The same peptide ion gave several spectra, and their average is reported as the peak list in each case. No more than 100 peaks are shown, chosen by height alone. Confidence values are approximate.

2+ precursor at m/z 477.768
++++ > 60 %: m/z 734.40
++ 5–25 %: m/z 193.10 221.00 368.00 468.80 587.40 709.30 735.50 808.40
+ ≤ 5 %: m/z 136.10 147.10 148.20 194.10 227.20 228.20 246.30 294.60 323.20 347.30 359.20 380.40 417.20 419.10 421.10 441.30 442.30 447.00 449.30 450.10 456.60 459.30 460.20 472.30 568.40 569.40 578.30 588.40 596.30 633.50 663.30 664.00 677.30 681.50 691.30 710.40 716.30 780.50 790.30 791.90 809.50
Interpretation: GYFDLLVK 99%
Calculated mass: 953.5222 Da; Explained intensity: 84%; Taxon: Schizosaccharomyces pombe; Residues the ladder does not order: G1-Y2, D4-L5
Interpreted peaks:
m/z 193.10: a2
m/z 221.00: b2
m/z 246.30: y2
m/z 359.20: y3
m/z 468.80: parent-H2O(2+)
m/z 587.40: y5
m/z 588.40: y5 13C
m/z 596.30: b5
m/z 709.30: b6
m/z 710.40: b6 13C
m/z 734.40: y6
m/z 735.50: y6 13C
m/z 808.40: b7
m/z 809.50: b7 13C

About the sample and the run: The sample is from Schizosaccharomyces pombe. The fragments were produced by CID. MS2 resolution: low (0.5 m/z tolerance).